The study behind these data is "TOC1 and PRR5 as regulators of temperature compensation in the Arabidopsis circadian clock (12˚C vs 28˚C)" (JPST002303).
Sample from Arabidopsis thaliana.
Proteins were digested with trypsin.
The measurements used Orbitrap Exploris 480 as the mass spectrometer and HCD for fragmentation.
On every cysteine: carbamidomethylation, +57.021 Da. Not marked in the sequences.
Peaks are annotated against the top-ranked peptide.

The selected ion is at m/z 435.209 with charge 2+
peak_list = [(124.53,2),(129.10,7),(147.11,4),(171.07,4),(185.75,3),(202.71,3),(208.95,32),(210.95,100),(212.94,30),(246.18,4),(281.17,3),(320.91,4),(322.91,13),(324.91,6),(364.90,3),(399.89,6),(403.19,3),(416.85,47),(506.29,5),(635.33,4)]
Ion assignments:
y1+ +K	147.11
y2+ +V	246.18
y4+ +IM[Oxidation]	506.29
y5+ +E	635.33
y1-H2O+	129.10
Possible identities:
* M[Oxidation]SEIM[Oxidation]VK | 0.90
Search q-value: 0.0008
Order not shown by the fragments: M1-S2, I4-M5